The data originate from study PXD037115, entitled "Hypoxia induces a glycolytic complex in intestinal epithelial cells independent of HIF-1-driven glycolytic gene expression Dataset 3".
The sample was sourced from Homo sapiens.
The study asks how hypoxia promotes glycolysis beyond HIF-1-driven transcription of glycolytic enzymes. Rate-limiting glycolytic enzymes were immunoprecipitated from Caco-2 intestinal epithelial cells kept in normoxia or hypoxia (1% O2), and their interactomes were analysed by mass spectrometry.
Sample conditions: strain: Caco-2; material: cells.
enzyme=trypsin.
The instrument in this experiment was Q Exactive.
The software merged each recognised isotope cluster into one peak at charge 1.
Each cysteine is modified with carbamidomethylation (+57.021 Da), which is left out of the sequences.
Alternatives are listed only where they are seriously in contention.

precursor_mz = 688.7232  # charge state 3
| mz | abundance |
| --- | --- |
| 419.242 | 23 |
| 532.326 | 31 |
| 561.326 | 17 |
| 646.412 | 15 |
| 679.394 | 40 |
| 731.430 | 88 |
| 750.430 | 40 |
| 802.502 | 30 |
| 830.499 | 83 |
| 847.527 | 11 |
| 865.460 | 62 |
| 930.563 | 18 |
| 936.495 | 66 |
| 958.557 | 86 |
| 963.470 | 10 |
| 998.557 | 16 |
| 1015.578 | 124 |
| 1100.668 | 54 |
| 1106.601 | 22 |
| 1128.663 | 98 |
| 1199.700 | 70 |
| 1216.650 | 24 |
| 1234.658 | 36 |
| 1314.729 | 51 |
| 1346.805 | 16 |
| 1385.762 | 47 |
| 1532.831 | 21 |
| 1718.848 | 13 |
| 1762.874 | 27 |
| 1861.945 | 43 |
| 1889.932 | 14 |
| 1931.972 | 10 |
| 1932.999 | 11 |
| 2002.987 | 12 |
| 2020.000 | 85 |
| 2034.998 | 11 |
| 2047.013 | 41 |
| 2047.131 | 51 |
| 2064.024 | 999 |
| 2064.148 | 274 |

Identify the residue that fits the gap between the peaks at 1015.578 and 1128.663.
gap=113.085; residue=leucine or isoleucine (L/I); residue mass=113.084

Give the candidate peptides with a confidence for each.
HRPIGIGVQGLADAFILMR
Confidence in the match: confident, 99%

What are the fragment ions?
| m/z | ion |
|---|---|
| 419.242 | y3 |
| 532.326 | y4 |
| 561.326 | b5 |
| 679.394 | y5 |
| 731.430 | b7 |
| 750.430 | y6 |
| 802.502 | a8 |
| 830.499 | b8 |
| 865.460 | y7 |
| 930.563 | a9 |
| 936.495 | y8 |
| 958.557 | b9 |
| 998.557 | b10-NH3 |
| 1015.578 | b10 |
| 1100.668 | a11 |
| 1106.601 | y10 |
| 1128.663 | b11 |
| 1199.700 | b12 |
| 1216.650 | y11-H2O |
| 1234.658 | y11 |
| 1314.729 | b13 |
| 1385.762 | b14 |
| 1532.831 | b15 |
| 2064.148 | parent |

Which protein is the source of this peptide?
Ribonucleoside-diphosphate reductase large subunit (RRM1, P23921), residues 498 to 516.

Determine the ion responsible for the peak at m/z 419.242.
m/z 419.242 is y3: the last 3 residues (LMR), charge 1+.

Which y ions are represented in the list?
y3, y4, y5, y6, y7, y8, y10 and y11.